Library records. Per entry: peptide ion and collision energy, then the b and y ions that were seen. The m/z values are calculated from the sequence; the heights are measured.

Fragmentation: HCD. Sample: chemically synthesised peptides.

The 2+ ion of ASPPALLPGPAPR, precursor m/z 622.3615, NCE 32
494.8005	7	y10++
497.2831	1	y5
537.3031	1	b6
543.3269	100	y11++
594.3358	31	y6
650.3872	2	b7
707.4199	6	y7
820.5040	3	y8
891.5411	4	y9
988.5938	11	y10

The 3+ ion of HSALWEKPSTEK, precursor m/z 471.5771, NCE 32
147.1128	20	y1
225.0982	26	b2
276.1554	6	y2
281.1476	19	y5++
296.1353	21	b3
298.1530	3	b5++
345.1951	6	y6++
377.2031	10	y3
409.2194	45	b4
464.2351	15	y4
475.2481	3	b8++
502.7560	7	y8++
518.7642	1	b9++
559.2980	6	y9++
561.2878	100	y5
569.2880	3	b10++
594.8166	3	y10++
595.2987	24	b5
633.8093	3	b11++
638.3326	9	y11++
689.3828	14	y6
724.3413	24	b6
818.4254	10	y7
852.4363	2	b7
1004.5048	5	y8

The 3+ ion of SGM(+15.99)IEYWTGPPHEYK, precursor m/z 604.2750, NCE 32
145.0608	13	b2
147.1128	18	y1
292.0962	72	b3
310.1761	31	y2
337.1689	3	y5++
385.6952	34	y6++
405.1802	10	b4
414.2060	25	y7++
439.2187	12	y3
464.7298	14	y8++
534.2228	15	b5
557.7695	13	y9++
576.2776	16	y4
639.3011	14	y10++
673.3304	53	y5
697.2861	12	b6
703.8224	8	y11++
760.3644	9	y12++
770.3832	71	y6
827.4046	100	y7
833.8821	1	y13++
862.3929	1	y14++
883.3655	3	b7
928.4523	78	y8
1114.5316	22	y9
1277.5950	10	y10
1406.6376	3	y11

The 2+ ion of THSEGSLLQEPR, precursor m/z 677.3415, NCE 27
239.1139	90	b2
272.1717	23	y2
326.1459	13	b3
401.2143	5	y3
455.1885	7	b4
512.2100	2	b5
529.2729	7	y4
599.2420	2	b6
626.8177	23	y11++
642.3569	9	y5
712.3260	5	b7
755.4410	6	y6
825.4101	6	b8
842.4730	5	y7
899.4945	21	y8
953.4687	4	b9
1028.5371	19	y9
1082.5112	10	b10
1115.5691	100	y10